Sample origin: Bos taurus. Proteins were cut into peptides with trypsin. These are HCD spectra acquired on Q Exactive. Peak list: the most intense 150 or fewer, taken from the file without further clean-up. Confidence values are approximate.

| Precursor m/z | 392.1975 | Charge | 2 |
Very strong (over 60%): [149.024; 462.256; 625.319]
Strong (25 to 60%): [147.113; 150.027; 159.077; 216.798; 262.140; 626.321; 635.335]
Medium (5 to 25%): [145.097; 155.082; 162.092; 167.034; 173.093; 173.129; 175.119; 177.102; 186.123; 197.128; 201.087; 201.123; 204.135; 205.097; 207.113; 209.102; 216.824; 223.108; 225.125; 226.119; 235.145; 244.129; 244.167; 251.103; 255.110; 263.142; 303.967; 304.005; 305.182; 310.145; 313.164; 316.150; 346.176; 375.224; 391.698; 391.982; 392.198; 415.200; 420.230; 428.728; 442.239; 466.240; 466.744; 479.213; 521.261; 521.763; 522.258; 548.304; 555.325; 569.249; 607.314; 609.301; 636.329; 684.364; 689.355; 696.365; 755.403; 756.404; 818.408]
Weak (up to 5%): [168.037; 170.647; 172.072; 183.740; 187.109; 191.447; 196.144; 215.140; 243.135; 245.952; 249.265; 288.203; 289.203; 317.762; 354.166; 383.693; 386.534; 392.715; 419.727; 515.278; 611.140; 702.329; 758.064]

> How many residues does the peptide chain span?
Residues: 7.

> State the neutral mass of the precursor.
782.380 Da. Working: subtract the proton mass 1.00728 from the m/z, then multiply by 2.

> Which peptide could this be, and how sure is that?
SAYSLDK 0.99

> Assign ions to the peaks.
147.113	y1+ +K
262.140	y2+ +D
375.224	y3+ +L
462.256	y4+ +S
625.319	y5+ +Y
313.164	y5++
159.077	b2+ +SA
244.129	y2-H2O+
607.314	y5-H2O+
392.198	p++
316.150	int(SLD)
479.213	int(YSLD)
263.142	y2+ M+1
626.321	y5+ M+1